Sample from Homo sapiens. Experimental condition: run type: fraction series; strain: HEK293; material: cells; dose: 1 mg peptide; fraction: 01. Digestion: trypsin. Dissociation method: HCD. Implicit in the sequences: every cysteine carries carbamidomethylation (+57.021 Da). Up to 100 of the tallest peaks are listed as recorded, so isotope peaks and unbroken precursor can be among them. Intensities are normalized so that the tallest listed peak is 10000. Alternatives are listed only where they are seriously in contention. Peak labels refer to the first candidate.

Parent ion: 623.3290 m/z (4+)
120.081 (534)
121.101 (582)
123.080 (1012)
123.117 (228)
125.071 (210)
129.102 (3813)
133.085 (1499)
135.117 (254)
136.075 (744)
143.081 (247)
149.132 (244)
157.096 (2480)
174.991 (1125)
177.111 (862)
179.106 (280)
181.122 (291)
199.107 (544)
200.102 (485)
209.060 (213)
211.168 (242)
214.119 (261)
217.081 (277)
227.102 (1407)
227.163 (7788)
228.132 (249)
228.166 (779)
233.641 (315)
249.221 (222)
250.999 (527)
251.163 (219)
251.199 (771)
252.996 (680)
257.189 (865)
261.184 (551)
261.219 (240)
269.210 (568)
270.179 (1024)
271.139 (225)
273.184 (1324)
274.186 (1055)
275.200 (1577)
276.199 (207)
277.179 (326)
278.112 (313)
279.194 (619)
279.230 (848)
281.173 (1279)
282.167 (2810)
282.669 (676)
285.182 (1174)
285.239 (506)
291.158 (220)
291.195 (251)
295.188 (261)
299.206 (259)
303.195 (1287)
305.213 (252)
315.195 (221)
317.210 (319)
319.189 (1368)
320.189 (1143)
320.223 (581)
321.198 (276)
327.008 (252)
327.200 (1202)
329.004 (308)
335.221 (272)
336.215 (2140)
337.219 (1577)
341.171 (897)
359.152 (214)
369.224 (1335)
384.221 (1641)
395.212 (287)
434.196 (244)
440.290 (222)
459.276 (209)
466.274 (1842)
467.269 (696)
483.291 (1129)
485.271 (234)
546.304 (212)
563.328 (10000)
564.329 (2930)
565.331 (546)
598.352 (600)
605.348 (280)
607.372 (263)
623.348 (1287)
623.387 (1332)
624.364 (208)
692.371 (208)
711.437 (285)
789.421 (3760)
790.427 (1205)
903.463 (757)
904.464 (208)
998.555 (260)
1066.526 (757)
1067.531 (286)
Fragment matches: [(129.102, "a1"), (136.075, "Imm-Y"), (143.081, "int(AA)"), (157.096, "b1"), (199.107, "int(PE-CO)"), (200.102, "int(AQ)"), (214.119, "int(GGV)"), (217.081, "int(SE)"), (227.102, "int(PE)"), (228.132, "int(LGG)"), (233.641, "y4²⁺"), (270.179, "b2"), (271.139, "int(AAQ)"), (278.112, "int(YN)"), (282.167, "y5²⁺"), (282.669, "y5²⁺ iso1"), (299.206, "a3"), (327.200, "b3"), (359.152, "int(SEAA)"), (369.224, "y3"), (384.221, "b4"), (395.212, "y7²⁺"), (466.274, "y4"), (483.291, "b5"), (546.304, "y5-NH3"), (563.328, "y5"), (564.329, "y5 iso1"), (565.331, "y5 iso2"), (692.371, "y6"), (789.421, "y7"), (790.427, "y7 iso1"), (903.463, "y8"), (904.464, "y8 iso1"), (1066.526, "y9"), (1067.531, "y9 iso1")]
Proposed sequence: (+43.01)-ILGGVISAISEAAAQYNPEPPPPR
Estimated probability: 0.99
Molecular formula: C111H176N30O35; Explained intensity: 48%; Cleavages seen: 12 of 23; Source protein: Calpain small subunit 1 (CAPNS1, P04632); Protein positions: 61-84; Organism: Homo sapiens; Precursor neutral mass: 2489.287 Da; Order not shown by the fragments: I6-Q15, P22-R24